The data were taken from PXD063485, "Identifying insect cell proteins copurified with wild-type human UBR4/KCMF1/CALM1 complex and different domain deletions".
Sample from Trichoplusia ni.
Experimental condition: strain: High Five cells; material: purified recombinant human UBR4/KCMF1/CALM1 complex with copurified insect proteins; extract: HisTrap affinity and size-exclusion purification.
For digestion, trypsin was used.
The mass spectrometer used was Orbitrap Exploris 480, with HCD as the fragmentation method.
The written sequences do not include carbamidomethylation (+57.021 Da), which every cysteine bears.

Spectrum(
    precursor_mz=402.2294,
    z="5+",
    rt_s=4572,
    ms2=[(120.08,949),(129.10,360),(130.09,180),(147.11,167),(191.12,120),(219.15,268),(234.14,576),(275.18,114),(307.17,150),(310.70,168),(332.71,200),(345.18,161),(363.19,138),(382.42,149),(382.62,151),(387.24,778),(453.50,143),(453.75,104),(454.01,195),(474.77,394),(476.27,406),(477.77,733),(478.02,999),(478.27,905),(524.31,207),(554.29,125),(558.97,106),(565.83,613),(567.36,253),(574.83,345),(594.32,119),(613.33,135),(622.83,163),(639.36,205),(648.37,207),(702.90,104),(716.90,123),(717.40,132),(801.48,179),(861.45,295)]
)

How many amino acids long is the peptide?
It has 17 residues.

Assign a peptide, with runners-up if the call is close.
VPLRVTPHFVTFHLESK - 0.99

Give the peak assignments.
147.11 y1
234.14 y2
363.19 y3
476.27 y4
613.33 y5
307.17 y5(2+)
861.45 y7
554.29 y9(2+)
622.83 y10(2+)
382.42 y16(5+)
524.31 b9(2+)
129.10 y1-H2O
130.09 y1-NH3
345.18 y3-H2O
567.36 int PLRVT
120.08 Imm-F
382.62 y16(5+) M+1